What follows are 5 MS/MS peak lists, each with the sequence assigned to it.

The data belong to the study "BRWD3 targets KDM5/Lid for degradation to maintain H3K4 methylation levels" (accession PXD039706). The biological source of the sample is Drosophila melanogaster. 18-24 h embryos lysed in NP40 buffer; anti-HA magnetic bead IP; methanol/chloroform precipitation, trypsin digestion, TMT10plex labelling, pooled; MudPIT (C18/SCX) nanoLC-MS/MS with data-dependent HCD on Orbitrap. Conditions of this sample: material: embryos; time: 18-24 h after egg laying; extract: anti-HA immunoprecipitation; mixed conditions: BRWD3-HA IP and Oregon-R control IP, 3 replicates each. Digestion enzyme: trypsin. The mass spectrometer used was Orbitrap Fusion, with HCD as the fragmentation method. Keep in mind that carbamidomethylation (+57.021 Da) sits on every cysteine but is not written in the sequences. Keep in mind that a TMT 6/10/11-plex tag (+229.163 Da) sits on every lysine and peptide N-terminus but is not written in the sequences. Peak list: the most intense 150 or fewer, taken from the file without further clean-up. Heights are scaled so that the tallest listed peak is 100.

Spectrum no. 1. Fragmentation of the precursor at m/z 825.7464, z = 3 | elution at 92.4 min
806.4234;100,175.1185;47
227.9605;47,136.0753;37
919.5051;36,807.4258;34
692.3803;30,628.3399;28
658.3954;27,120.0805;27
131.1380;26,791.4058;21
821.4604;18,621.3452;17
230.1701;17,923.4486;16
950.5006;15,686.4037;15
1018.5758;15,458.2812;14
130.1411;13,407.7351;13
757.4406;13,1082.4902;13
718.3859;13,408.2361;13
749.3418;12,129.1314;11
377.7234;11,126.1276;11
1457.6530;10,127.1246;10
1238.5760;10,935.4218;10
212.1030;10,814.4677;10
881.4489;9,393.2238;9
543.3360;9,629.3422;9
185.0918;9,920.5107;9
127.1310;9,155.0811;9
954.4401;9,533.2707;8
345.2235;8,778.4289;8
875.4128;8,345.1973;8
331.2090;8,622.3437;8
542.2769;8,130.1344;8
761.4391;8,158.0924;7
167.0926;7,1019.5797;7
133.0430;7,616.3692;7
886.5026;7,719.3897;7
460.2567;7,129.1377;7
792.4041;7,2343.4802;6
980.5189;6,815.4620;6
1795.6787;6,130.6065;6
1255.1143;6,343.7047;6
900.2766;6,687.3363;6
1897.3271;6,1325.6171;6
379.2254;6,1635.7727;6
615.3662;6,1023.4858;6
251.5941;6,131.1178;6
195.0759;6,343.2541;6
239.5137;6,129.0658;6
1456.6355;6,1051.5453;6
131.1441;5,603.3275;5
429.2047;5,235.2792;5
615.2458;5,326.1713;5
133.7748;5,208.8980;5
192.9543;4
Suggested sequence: LVTDYETQTIFWSDSDLGR
Match probability: 0.99
Labelled peaks:
immonium F 120.0805
reporter ion 126.1276
reporter ion 127.1246
reporter ion 127.1310
reporter ion 129.1314
reporter ion 129.1377
reporter ion 130.1344
reporter ion 130.1411
reporter ion 131.1380
reporter ion 131.1441
immonium Y 136.0753
y1-NH3 158.0924
y1 175.1185
intact tag 230.1701
b1 343.2541
y3 345.2235
y4 460.2567
b4 658.3954
y7 749.3418
b5 821.4604
y8 935.4218
b6 950.5006
b7 1051.5453
y9 1082.4902
Likely co-fragmented peptide: DLYANIVMSGGTTMYPGIADR (3+, m/z 825.41): b2 458.2812, b3 621.3452, y6 628.3399, b4 692.3803, y7 791.4058, b5 806.4234, b6 919.5051, b7 1018.5758, y9 1023.4858, y12 1238.5760, y13 1325.6171

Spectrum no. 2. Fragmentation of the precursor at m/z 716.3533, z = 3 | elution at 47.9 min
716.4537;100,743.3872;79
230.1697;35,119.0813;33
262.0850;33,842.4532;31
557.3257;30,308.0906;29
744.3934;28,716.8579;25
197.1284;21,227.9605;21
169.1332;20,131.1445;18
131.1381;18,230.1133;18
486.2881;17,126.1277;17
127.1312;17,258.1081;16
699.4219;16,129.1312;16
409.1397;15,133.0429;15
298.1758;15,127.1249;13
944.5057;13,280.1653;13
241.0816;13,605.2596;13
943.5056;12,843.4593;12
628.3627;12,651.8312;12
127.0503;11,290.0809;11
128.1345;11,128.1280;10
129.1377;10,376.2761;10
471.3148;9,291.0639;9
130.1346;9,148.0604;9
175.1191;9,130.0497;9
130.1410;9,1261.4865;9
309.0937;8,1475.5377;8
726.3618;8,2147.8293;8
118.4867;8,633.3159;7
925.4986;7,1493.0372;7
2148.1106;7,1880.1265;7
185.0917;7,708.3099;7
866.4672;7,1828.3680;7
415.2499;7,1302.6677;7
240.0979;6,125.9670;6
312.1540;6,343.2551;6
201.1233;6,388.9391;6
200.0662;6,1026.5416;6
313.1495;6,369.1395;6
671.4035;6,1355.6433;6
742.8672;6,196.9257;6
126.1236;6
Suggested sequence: NAAAADVTTQEQLPVTCE
Match probability: 0.99
Labelled peaks:
reporter ion 126.1236
reporter ion 126.1277
reporter ion 127.1249
reporter ion 127.1312
reporter ion 128.1280
reporter ion 128.1345
reporter ion 129.1312
reporter ion 129.1377
y1-H2O 130.0497
reporter ion 130.1346
reporter ion 130.1410
reporter ion 131.1381
reporter ion 131.1445
immonium C(cam) 133.0429
y1 148.0604
intact tag 230.1697
internal-AAD 258.1081
internal-PVT-H2O 280.1653
y2-H2O 290.0809
internal-PVT 298.1758
y2 308.0906
y2 isotope 309.0937
y3 409.1397
b2 415.2499
b3 486.2881
b4 557.3257
y5 605.2596
b5 628.3627
b6-NH3 726.3618
b6 743.3872
b6 isotope 744.3934
b7 842.4532
b7 isotope 843.4593
b8-H2O 925.4986
b8 943.5056
b8 isotope 944.5057
b9-H2O 1026.5416

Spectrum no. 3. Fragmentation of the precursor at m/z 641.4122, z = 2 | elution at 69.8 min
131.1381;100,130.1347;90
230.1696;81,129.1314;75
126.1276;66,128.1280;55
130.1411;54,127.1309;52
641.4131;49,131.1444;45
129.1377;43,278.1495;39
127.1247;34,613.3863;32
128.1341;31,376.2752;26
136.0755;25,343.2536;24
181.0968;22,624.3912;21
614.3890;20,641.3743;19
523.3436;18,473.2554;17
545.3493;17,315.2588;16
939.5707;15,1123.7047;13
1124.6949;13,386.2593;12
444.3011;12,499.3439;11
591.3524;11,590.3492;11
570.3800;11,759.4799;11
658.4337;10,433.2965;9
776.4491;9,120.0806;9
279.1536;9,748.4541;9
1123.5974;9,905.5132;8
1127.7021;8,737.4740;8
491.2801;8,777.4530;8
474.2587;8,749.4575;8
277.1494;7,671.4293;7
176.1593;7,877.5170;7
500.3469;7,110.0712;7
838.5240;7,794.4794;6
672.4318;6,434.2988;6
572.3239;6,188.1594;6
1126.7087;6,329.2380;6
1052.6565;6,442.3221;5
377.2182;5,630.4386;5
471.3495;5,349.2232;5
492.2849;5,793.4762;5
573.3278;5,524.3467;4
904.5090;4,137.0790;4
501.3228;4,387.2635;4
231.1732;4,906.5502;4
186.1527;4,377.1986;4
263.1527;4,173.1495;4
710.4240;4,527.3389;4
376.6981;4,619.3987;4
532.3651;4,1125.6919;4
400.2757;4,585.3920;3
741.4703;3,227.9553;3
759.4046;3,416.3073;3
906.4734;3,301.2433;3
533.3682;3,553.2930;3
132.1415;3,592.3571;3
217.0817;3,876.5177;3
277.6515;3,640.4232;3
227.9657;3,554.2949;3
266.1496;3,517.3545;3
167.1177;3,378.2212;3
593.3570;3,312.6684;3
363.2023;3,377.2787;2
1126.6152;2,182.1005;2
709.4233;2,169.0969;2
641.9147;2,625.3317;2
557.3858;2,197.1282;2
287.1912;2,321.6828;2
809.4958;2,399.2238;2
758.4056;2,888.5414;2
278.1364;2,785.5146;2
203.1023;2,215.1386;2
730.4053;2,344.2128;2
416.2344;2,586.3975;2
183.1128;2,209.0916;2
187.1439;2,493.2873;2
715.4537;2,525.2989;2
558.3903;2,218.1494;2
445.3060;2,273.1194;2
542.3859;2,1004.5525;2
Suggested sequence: LTTITFK
Match probability: 0.99
Labelled peaks:
immonium F 120.0806
reporter ion 126.1276
reporter ion 127.1247
reporter ion 127.1309
reporter ion 128.1280
reporter ion 128.1341
reporter ion 129.1314
reporter ion 129.1377
reporter ion 130.1347
reporter ion 130.1411
reporter ion 131.1381
reporter ion 131.1444
reporter ion isotope 132.1415
intact tag 230.1696
intact tag isotope 231.1732
a1 315.2588
b1 343.2536
y1 376.2752
a2 416.3073
b2 444.3011
b2 isotope 445.3060
a3 517.3545
y2 523.3436
y2 isotope 524.3467
b3-H2O 527.3389
b3 545.3493
y3 624.3912
a4 630.4386
parent++ 641.4131
parent++ isotope 641.9147
b4 658.4337
y4 737.4740
b5-H2O 741.4703
b5 759.4799
y5 838.5240
b6-H2O 888.5414
b6 906.5502
y6 939.5707

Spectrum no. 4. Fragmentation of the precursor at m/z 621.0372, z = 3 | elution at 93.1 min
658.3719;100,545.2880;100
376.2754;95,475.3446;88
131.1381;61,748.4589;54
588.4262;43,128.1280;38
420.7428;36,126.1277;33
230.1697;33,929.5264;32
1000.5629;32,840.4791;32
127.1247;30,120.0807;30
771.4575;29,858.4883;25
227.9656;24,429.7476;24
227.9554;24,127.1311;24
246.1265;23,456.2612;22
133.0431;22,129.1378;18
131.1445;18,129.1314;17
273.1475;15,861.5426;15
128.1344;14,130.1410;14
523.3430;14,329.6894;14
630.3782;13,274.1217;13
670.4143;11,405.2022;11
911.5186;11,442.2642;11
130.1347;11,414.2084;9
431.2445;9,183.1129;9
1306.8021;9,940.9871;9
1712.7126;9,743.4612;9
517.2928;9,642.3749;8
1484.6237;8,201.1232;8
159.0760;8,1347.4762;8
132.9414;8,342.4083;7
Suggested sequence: NSNILSAALCLVK
Match probability: 0.99
Labelled peaks:
reporter ion 126.1277
reporter ion 127.1247
reporter ion 127.1311
reporter ion 128.1280
reporter ion 128.1344
reporter ion 129.1314
reporter ion 129.1378
reporter ion 130.1347
reporter ion 130.1410
reporter ion 131.1381
reporter ion 131.1445
immonium C(cam) 133.0431
internal-SA 159.0760
internal-LS-H2O 183.1129
internal-LS 201.1232
intact tag 230.1697
internal-LC-CO 246.1265
internal-LC 274.1217
y1 376.2754
b2 431.2445
y2 475.3446
a3 517.2928
b3 545.2880
y3 588.4262
a4 630.3782
b4 658.3719
a5 743.4612
y4 748.4589
b5 771.4575
b6-H2O 840.4791
b6 858.4883
y5 861.5426
b7-H2O 911.5186
b7 929.5264
b8 1000.5629

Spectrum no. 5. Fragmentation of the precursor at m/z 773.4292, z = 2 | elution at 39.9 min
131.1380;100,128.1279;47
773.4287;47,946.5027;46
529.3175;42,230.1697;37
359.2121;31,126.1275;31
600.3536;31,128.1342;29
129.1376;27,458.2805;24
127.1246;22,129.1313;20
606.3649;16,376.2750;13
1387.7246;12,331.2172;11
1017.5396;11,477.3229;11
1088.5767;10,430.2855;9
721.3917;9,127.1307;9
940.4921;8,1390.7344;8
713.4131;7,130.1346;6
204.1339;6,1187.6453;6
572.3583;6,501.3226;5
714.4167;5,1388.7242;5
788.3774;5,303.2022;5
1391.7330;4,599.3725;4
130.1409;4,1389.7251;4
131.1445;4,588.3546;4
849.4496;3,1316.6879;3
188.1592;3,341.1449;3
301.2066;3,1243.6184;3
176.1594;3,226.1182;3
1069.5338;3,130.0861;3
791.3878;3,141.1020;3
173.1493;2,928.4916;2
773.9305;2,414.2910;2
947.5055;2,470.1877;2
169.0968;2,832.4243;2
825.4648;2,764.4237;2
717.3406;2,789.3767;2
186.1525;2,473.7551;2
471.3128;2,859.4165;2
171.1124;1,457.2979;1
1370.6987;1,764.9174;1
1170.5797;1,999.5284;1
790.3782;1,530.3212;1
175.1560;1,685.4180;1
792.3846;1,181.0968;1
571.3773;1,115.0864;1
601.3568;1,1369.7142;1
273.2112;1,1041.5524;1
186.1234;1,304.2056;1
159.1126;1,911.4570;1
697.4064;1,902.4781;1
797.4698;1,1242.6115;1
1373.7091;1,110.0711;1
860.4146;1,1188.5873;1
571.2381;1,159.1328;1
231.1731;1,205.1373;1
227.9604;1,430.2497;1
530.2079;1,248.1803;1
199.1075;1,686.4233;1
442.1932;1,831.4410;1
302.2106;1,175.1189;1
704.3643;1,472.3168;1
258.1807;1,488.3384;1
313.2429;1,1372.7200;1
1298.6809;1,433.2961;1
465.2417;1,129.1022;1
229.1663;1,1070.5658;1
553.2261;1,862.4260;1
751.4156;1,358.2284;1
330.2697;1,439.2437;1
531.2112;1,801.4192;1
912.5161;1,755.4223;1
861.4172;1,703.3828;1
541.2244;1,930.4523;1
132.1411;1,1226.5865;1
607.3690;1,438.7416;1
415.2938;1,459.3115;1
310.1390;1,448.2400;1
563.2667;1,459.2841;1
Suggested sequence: EVAAPQDETK
Match probability: 0.99
Labelled peaks:
reporter ion 126.1275
reporter ion 127.1246
reporter ion 127.1307
reporter ion 128.1279
reporter ion 128.1342
reporter ion 129.1313
reporter ion 129.1376
reporter ion 130.1346
reporter ion 130.1409
reporter ion 131.1380
reporter ion 131.1445
reporter ion isotope 132.1411
internal-AP-CO 141.1020
internal-AP 169.0968
internal-VA 171.1124
internal-PQ 226.1182
intact tag 230.1697
intact tag isotope 231.1731
a1 331.2172
internal-PQD 341.1449
b1 359.2121
y1 376.2750
a2 430.2855
b2 458.2805
b2 isotope 459.2841
y2-H2O 459.3115
y6-NH3++ 465.2417
internal-PQDE 470.1877
y6++ 473.7551
y2 477.3229
a3 501.3226
b3 529.3175
b3 isotope 530.3212
internal-PQDET 571.2381
a4 572.3583
y3-H2O 588.3546
b4 600.3536
b4 isotope 601.3568
y3 606.3649
y3 isotope 607.3690
b5 697.4064
y4-H2O 703.3828
y4-NH3 704.3643
y4 721.3917
parent-H2O++ 764.4237
parent++ 773.4287
parent++ isotope 773.9305
a6 797.4698
b6 825.4648
y5-H2O 831.4410
y5-NH3 832.4243
y5 849.4496
y6-H2O 928.4916
b7 940.4921
y6 946.5027
y6 isotope 947.5055
y7-H2O 999.5284
y7 1017.5396
b8 1069.5338
y8-H2O 1070.5658
y8 1088.5767
b9 1170.5797
y9 1187.6453